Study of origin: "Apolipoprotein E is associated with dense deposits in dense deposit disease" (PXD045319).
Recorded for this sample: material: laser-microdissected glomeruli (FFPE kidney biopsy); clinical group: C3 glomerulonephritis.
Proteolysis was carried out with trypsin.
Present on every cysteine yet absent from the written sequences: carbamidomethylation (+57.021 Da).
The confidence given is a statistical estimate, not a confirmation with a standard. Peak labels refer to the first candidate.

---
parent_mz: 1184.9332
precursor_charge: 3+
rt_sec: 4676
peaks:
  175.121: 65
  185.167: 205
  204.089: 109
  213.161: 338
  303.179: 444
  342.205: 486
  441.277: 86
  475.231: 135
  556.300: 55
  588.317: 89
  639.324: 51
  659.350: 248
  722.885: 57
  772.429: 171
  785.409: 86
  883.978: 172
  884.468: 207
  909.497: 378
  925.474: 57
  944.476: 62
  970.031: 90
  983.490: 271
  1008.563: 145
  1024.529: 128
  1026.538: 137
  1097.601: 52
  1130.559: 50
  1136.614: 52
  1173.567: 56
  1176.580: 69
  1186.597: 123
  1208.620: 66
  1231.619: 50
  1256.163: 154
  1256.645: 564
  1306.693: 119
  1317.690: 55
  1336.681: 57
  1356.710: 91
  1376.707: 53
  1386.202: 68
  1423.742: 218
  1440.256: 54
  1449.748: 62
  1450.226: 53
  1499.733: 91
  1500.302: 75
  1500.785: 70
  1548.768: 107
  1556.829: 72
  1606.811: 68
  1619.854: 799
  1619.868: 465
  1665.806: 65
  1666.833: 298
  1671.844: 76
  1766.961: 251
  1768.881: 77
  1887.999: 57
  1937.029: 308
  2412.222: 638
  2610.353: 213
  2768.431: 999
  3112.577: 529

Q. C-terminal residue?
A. The residue is arginine (R).

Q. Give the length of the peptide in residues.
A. 33 residues in total.

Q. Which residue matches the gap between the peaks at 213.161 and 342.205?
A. They sit 129.044 apart, and that matches glutamate (E) (residue mass 129.043).

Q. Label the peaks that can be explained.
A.
y_1: 175.121
a_2: 185.167
b_2: 213.161
y_2: 303.179
b_3: 342.205
b_4: 441.277
y_4: 475.231
b_5: 556.300
y_5: 588.317
y_6: 659.350
y_7: 772.429
b_7: 785.409
y_16²⁺: 883.978
y_8: 909.497
b_9-H2O: 925.474
y_9: 1008.563
b_10-H2O: 1024.529
y_19²⁺: 1026.538
y_10: 1136.614
y_23²⁺: 1256.163
y_13: 1423.742
y_27-NH3²⁺: 1440.256
y_15: 1619.854
y_16: 1766.961
b_17-H2O: 1768.881
y_18: 1937.029
y_22: 2412.222
y_24: 2610.353
y_26: 2768.431
y_29: 3112.577

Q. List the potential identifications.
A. VLEVDTQGTVVCSLDGLFPVSEAQVHLALGDQR - confident

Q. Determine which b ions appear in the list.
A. b2, b3, b4, b5 and b7.

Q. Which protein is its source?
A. Intercellular adhesion molecule 1 (ICAM1, P05362), residues 226 to 258.